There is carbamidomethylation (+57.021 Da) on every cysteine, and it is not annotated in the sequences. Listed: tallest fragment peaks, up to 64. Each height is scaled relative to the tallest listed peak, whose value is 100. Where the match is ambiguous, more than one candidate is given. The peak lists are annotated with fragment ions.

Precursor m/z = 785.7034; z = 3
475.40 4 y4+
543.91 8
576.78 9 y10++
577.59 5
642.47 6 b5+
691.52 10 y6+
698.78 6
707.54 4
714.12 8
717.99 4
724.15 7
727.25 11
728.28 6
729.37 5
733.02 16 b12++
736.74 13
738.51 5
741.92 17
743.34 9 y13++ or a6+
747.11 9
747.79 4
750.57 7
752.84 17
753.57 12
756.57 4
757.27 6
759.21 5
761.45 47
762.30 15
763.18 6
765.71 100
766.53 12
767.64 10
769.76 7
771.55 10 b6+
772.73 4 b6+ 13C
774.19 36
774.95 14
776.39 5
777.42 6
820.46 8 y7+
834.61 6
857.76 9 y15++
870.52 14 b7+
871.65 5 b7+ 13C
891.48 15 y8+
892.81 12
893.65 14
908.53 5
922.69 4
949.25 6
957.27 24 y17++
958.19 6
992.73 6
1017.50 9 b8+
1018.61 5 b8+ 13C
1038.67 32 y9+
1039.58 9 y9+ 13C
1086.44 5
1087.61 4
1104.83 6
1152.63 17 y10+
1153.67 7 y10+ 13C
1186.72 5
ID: [Formyl]-NHYQAEVFSVNFAESEEAKK [likely, 80%] or something unlisted [unlikely, 20%]
Observed mass: 2354.088 Da

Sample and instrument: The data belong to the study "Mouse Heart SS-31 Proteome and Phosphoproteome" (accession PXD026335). The sample under study is from Mus musculus. Recorded for this sample: material: heart; extract: phosphopeptide enrichment (Fe-IMAC); method: LTQ Orbitrap Velos, CID ion trap MS/MS. The enzyme used for digestion was trypsin. Fragment ions were generated by CID. Fragment m/z values are accurate only to about 0.5.